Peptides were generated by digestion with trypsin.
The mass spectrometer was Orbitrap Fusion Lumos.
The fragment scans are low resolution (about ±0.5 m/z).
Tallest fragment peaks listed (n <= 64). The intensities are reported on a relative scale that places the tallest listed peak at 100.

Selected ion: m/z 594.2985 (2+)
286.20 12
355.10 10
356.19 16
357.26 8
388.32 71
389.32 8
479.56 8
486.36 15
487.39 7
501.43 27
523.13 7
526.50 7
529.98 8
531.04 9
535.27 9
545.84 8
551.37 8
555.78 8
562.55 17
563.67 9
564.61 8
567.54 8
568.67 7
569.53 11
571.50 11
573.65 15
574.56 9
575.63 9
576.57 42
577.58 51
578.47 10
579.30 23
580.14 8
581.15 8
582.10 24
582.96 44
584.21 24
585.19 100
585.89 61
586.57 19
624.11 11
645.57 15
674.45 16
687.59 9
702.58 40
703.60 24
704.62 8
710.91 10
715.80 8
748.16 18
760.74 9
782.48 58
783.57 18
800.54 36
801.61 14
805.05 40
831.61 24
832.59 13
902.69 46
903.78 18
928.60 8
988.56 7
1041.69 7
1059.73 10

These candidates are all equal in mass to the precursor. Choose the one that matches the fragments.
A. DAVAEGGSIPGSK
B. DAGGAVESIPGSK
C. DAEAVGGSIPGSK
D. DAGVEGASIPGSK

The answer is A.

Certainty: high
Identified fragments: 388.32 y4; 501.43 y5; 645.57 y7; 702.58 y8; 831.61 y9; 902.69 y10; 286.20 b3; 486.36 b5; 800.54 b9; 1041.69 b12; 571.50 y6-NH3; 782.48 b9-H2O; 585.19 p-H2O++; 389.32 y4 M+1; 783.57 b9-H2O M+1; 801.61 b9 M+1; 832.59 y9 M+1; 903.78 y10 M+1